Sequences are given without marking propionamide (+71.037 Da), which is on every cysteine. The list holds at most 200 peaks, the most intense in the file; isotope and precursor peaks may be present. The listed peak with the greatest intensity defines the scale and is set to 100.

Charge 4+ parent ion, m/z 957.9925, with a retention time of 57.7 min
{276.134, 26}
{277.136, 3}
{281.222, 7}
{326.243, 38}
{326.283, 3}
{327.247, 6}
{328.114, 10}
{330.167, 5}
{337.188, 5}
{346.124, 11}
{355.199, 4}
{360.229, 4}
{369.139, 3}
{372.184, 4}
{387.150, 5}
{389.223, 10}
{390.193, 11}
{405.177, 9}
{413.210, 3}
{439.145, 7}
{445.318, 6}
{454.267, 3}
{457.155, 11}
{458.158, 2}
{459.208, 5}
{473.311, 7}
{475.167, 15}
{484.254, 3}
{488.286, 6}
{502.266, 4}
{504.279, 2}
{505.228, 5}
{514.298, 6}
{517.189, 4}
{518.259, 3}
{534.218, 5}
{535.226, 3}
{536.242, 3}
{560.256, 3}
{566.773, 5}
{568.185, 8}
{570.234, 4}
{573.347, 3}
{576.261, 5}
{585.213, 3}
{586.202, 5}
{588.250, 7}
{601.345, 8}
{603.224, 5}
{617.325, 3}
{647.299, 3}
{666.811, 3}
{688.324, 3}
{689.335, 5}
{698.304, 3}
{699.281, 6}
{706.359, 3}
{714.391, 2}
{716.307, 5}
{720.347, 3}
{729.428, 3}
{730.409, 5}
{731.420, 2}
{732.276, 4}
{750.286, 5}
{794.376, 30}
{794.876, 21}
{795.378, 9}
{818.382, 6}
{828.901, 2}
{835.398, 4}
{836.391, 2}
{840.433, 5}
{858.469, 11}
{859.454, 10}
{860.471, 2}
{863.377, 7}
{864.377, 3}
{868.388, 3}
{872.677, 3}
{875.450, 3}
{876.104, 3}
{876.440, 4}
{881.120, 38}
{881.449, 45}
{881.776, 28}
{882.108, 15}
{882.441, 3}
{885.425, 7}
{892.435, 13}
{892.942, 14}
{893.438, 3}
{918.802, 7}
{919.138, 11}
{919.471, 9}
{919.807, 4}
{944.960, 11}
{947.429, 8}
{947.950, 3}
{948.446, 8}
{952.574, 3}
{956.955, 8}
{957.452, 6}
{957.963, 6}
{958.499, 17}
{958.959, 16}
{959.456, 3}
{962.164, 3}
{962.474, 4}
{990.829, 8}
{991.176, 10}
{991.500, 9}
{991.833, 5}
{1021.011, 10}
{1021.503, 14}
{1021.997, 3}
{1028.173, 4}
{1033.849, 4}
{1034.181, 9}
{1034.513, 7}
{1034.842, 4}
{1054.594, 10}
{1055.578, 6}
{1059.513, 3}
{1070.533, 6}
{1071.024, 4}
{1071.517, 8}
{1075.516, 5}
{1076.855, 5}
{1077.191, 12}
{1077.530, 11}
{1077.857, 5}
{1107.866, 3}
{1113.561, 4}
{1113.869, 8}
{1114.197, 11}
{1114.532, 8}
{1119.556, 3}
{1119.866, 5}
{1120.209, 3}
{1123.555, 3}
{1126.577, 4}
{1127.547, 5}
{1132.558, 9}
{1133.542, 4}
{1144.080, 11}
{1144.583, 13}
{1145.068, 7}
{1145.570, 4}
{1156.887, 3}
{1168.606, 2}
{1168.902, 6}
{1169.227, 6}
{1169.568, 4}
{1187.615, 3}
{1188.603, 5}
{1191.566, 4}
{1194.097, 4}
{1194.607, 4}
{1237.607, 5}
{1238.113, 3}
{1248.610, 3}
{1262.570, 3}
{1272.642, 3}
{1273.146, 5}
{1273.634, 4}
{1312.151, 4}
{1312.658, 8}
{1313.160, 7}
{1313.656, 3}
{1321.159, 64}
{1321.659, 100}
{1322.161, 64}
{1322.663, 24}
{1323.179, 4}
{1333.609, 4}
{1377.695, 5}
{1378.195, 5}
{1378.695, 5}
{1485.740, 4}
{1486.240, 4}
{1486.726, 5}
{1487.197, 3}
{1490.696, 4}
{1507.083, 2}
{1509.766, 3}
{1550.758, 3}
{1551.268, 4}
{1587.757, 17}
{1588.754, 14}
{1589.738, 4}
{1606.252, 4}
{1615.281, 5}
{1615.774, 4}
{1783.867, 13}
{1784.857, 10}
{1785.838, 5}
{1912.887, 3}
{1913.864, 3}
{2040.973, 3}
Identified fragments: 390.193 y3 +ENK, 505.228 y4 +D, 576.261 y5 +A, 689.335 y6 +L, 818.382 y7 +E, 947.429 y8 +E, 1132.558 y10 +GK, 566.773 y10++, 666.811 y12++ +AE, 1490.696 y14 +SA, 1587.757 y15 +P, 794.376 y15++, 1783.867 y17 +PV, 892.435 y17++, 1912.887 y18 +E, 2040.973 y19 +K, 1021.011 y19++, 1070.533 y20++ +V, 1144.080 y21++ +F, 1272.642 y24++ +ASV, 1321.159 y25++ +P, 881.120 y25+++, 918.802 y26+++ +I, 1485.740 y28++ +SE, 990.829 y28+++, 1033.849 y29+++ +E, 1076.855 y30+++ +E, 1119.556 y31+++ +Q, 326.243 b3 +VLI, 473.311 b4 +F, 730.409 b6 +QE, 859.454 b7 +E, 1075.516 b9 +SE, 1188.603 b10 +I, 1377.695 b26++, 372.184 y3-H2O, 835.398 y16-NH3++, 947.950 y18-H2O++, 948.446 y18-NH3++, 1312.151 y25-H2O++, 1312.658 y25-NH3++, 1606.252 y30-NH3++, 445.318 a4, 276.134 internal FQ, 328.114 internal EES-H2O, 330.167 internal SEI, 337.188 internal KEP-H2O, 346.124 internal EES, 355.199 internal KEP, 369.139 internal QEE-H2O, 387.150 internal QEE, 405.177 internal FQE, 454.267 internal VKEP, 459.208 internal ESEI, 475.167 internal EESE, 502.266 internal PASVF, 504.279 internal FVKE, 518.259 internal IFQE, 534.218 internal FQEE, 277.136 internal FQ iso1, 327.247 b3 iso1, 535.226 internal FQEE iso1, 731.420 b6 iso1, 794.876 y15++ iso1, 795.378 y15++ iso2, 881.449 y25+++ iso1, 881.776 y25+++ iso2, 882.108 y25+++ iso3, 892.942 y17++ iso1, 893.438 y17++ iso2, 919.138 y26+++ iso1, 919.471 y26+++ iso2, 919.807 y26+++ iso3, 1034.181 y29+++ iso1, 1034.513 y29+++ iso2, 1034.842 y29+++ iso3, 1077.191 y30+++ iso1, 1077.530 y30+++ iso2, 1077.857 y30+++ iso3, 1144.583 y21++ iso1, 1273.146 y24++ iso1, 1313.160 y25-NH3++ iso1, 1313.656 y25-NH3++ iso2, 1321.659 y25++ iso1, 1322.161 y25++ iso2, 1322.663 y25++ iso3, 1378.195 b26++ iso1, 1378.695 b26++ iso2, 1486.240 y28++ iso1, 1588.754 y15 iso1, 1784.857 y17 iso1
Candidates, best first:
1) VLIFQEESEIPASVFVKEPVPSAAEGKEELADENK, 99%
Modified residues: none; Formula: C171H270N40O59; Monoisotopic mass: 3827.9357 Da; Backbone bonds with an ion: 24 of 34; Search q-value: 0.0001; Source protein: Caveolae-associated protein 2 (Cavin2, Q63918); Position in protein: 157-191; Stretches of unproven order: V1-I3, S8-E9, A12-V14, P19-V20, S22-A23, A24-E25, E33-K35

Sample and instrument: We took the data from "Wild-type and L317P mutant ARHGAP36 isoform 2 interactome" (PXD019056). The sample comes from Mus musculus. Sample conditions: strain: NIH-3T3; material: fibroblast cells; treatment: retroviral transduction of ARHGAP36-LAP; time: 24 hours after transduction; medium: DMEM with 10% calf serum; extract: LAP tandem affinity purification (anti-GFP and S-protein beads), on-bead digest. The digest was prepared with trypsin.